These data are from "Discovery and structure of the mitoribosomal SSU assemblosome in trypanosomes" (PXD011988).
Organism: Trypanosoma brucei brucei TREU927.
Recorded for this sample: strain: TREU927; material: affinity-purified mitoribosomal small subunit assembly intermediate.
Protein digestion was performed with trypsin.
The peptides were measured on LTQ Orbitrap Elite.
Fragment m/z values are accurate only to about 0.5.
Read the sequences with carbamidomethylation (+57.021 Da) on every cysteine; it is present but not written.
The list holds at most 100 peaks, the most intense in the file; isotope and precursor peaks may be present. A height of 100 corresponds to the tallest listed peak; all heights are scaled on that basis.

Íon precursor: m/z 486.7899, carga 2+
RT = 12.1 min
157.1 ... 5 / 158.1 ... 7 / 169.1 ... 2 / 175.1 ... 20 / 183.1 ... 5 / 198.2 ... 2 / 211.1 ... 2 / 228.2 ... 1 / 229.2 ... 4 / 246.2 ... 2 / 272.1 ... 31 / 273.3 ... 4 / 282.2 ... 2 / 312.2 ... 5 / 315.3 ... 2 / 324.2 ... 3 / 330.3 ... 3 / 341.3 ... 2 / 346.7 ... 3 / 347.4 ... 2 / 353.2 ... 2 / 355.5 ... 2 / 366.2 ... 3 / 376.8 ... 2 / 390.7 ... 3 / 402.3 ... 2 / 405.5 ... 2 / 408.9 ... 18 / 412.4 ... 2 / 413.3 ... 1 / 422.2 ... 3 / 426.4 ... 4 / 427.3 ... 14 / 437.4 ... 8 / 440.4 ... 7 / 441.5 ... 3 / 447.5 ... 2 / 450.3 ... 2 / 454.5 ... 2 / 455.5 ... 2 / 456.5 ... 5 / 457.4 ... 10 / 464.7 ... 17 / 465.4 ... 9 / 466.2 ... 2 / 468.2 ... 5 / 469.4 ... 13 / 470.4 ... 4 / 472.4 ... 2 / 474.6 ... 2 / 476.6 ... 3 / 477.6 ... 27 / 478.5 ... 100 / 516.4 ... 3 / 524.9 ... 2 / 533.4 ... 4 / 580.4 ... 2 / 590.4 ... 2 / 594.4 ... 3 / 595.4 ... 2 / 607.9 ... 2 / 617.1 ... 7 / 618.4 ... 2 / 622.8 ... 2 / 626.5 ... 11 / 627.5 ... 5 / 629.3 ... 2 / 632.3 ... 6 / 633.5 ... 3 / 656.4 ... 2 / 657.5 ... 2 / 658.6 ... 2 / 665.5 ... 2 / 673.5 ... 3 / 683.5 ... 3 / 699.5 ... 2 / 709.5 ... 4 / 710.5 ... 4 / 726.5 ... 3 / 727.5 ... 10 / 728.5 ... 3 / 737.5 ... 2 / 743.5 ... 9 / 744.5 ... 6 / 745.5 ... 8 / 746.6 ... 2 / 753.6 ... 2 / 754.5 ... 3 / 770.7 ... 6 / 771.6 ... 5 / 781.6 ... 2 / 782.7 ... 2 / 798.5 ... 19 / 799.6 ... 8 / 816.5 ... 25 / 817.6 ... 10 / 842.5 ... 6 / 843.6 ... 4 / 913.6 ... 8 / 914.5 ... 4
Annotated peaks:
175.1 → y1
246.2 → y2
533.4 → y4
632.3 → y5
745.5 → y6
816.5 → y7
408.9 → y7 2+
341.3 → b3
440.4 → b4
626.5 → b5
727.5 → b6
798.5 → b7
157.1 → y1-H2O
158.1 → y1-NH3
229.2 → y2-NH3
211.1 → b2-NH3
324.2 → b3-NH3
709.5 → b6-H2O
710.5 → b6-NH3
781.6 → b7-NH3
412.4 → a4
477.6 → precursor-H2O 2+
441.5 → b4 13C
627.5 → b5 13C
633.5 → y5 13C
746.6 → y6 13C
817.6 → y7 13C
Leading candidate: RALVWTAR
Assignment confidence: near certain, 99%
Precursor error: -1.3 ppm | Intensity explained: 35% | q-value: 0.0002 | From protein: Uncharacterized protein (Tb11.02.3180, Q385L8) | Residues: 619-626 | Taxon: Trypanosoma brucei | Stretches of unproven order: none